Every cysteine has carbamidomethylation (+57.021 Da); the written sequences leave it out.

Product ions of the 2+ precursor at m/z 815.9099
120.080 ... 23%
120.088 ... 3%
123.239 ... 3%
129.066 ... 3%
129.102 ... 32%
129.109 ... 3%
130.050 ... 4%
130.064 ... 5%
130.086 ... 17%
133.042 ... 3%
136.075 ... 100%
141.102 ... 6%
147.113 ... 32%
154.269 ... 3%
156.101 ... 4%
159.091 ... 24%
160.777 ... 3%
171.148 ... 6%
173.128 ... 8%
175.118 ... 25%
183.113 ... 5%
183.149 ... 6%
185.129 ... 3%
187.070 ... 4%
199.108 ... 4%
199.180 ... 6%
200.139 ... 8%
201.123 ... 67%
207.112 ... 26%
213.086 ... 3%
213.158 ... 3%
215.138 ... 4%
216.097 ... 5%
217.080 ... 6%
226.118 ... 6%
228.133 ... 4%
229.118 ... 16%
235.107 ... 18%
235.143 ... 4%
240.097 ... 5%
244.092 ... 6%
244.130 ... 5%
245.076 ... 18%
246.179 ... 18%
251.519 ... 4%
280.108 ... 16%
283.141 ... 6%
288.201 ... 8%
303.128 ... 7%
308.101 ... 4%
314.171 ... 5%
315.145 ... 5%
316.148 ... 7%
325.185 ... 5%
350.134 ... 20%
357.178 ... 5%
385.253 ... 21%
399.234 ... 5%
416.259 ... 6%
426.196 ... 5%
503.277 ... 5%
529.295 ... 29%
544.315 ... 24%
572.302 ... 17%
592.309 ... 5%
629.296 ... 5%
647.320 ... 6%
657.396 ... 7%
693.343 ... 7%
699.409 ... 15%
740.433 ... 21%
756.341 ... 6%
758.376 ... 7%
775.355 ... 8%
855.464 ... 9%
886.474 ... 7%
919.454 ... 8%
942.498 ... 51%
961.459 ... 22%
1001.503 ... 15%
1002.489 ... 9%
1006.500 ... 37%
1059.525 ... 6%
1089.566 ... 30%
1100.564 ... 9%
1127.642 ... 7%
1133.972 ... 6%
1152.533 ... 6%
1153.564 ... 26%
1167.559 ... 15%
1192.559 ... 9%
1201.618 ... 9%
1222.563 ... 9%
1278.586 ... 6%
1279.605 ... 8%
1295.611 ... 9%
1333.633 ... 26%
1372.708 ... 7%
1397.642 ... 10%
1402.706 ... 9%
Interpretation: DISNTVDKWYYVK - 99%
Elemental formula: C76H111N17O23
Calculated monoisotopic mass: 1629.8039 Da
Precursor mass error: +0.8 ppm
Intensity explained: 34%
Bond coverage: 11 of 12
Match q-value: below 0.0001
Protein's organism: Mytilus edulis
Fragment matches: y_1-H2O 129.102 | y_1-NH3 130.086 | imm(Y) 136.075 | y_1 147.113 | imm(W) 159.091 | a_2 201.123 | b_2 229.118 | y_2 246.179 | internal-SNT 303.128 | b_3 316.148 | internal-YYV 426.196 | y_4 572.302 | y_9-H2O²⁺ 592.309 | y_11-NH3²⁺ 693.343 | y_5 758.376 | y_6 886.474 | y_7 1001.503 | y_8 1100.564 | y_9 1201.618 | b_10 1222.563 | y_11 1402.706

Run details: organism=Mytilus edulis. Conditions of this sample: material: digestive gland mitochondria; extract: phosphoprotein enrichment; treatment: hypoxia-reoxygenation (10 min anoxia, 15 min reoxygenation). Enzyme: trypsin. Tandem mass spectra were obtained on Q Exactive.